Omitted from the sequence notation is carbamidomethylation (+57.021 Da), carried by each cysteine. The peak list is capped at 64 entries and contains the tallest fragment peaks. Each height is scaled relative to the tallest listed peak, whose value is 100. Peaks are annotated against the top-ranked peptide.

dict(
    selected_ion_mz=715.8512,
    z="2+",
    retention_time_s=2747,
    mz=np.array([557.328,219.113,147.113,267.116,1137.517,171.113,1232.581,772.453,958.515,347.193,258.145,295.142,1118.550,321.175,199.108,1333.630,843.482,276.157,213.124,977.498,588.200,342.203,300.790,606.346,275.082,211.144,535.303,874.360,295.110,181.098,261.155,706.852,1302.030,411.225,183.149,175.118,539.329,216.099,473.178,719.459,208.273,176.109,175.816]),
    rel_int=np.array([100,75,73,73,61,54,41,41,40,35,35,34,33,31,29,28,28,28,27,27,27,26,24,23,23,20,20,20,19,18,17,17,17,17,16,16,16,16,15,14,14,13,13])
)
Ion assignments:
mz,ion
147.113,y1
276.157,y2
347.193,y3
557.328,y5
772.453,y7
843.482,y8
958.515,y9
1118.550,y10
1232.581,y11
1333.630,y12
199.108,b2
473.178,b4
588.200,b5
874.360,b8
258.145,y2-H2O
539.329,y5-H2O
181.098,b2-H2O
295.142,b3-H2O
1137.517,b11-H2O
171.113,a2
706.852,parent-H2O++
183.149,PL-CO internal
211.144,PL internal
First choice: PTNCDASKPLAEK (high)
Theoretical neutral mass: 1429.6871 Da; Matched intensity: 62%; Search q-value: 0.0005; Observed mass: 1429.688 Da; Peptide ends: one end was not made by the enzyme; Residues whose order the peaks leave open: S7-K8, P9-L10

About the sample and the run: organism=Rattus norvegicus. The sample: strain: Sprague-Dawley; material: liver; treatment: disulfiram; dose: 100 mg/kg body weight; medium: standard diet; time: 12 weeks. Peptides were produced with trypsin as the protease. Run on Q Exactive, fragmented with HCD.